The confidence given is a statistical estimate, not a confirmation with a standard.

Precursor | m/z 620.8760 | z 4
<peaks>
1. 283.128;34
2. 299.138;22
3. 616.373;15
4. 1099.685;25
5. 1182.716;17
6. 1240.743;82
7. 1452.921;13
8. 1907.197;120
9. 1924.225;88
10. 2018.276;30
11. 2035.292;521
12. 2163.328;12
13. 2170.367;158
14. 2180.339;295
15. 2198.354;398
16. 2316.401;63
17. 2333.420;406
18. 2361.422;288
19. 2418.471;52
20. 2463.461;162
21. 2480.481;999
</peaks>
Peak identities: 283.128 [y2 +YT] | 1452.921 [b13] | 1907.197 [b17] | 2035.292 [b18 +K] | 2198.354 [b19 +Y] | 1099.685 [b19^2] | 2361.422 [b20 +Y] | 2018.276 [b18-17] | 2180.339 [b19-18] | 2170.367 [a19] | 2333.420 [a20] | 616.373 [precursor-18^4] | 1240.743 [precursor^2] | 2480.481 [precursor]
Rank 1: GRVRTKTVKKAARVIIEKYYT, good
Modifications: none; Formula: C112H194N34O29; Calculated mass: 2479.4751 Da; Mass error: -0.1 ppm; Bond coverage: 5 of 20; From protein: Small ribosomal subunit protein eS17 (RPS17, P08708); Species: Homo sapiens; Order taken from the database: G1-R13, V14-E17

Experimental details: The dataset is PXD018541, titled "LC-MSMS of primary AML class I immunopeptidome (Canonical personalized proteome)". In terms of species, the sample is from Homo sapiens. Conditions of this sample: material: leukemic blasts; clinical group: acute myeloid leukemia; extract: MHC class I peptides. Digestion protocol: none (no protease). MS/MS acquired on Q Exactive HF.